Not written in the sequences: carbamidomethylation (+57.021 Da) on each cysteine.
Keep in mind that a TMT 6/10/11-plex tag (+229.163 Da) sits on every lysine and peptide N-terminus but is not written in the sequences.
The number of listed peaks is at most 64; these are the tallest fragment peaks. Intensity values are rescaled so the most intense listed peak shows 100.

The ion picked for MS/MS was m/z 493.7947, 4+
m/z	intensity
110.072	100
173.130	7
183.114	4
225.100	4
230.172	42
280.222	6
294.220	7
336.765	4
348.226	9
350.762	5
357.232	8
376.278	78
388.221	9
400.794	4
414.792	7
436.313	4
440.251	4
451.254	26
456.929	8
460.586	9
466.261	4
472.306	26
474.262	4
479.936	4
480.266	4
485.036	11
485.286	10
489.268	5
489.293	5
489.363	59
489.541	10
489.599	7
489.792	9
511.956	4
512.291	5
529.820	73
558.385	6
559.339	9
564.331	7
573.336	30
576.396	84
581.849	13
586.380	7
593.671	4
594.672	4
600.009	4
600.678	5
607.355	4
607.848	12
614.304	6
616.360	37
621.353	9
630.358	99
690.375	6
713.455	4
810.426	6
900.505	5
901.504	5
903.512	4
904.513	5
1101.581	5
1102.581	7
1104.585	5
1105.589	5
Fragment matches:
  110.072 immonium H
  225.100 internal HS
  230.172 tag ion
  294.220 b1++
  348.226 y4-H2O++
  350.762 b2++
  357.232 y4++
  376.278 y1
  414.792 b3++
  466.261 b8+++
  472.306 b4++
  489.293 p-H2O++++
  489.363 y2
  489.541 p-NH3++++
  489.792 p-NH3++++ 13C
  529.820 b5++
  558.385 y3-H2O
  564.331 b6-H2O++
  573.336 b6++
  576.396 y3
  621.353 b7-H2O++
  630.358 b7++
  690.375 b8-NH3++
  713.455 y4
Sequence: KLQDDSNHSIK, probability 0.99
Calculated monoisotopic mass: 1971.1358 Da
Precursor error: +7.0 ppm
Cleavages seen: 10 of 10
Protein match: Methyl-accepting chemotaxis sensory transducer with Cache sensor (Dhaf_3478, B8FQ35)
Location: 373-383
Organism: Desulfitobacterium hafniense
Observed mass: 1971.150 Da
Peptide ends: one end was not made by the enzyme
Order not shown by the fragments: none

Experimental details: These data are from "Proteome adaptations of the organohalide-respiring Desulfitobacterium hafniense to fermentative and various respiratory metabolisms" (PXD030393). Biological source: Desulfitobacterium hafniense DCB-2. Protease for the digest: trypsin. Instrument: Orbitrap Fusion Lumos (fragmentation by HCD).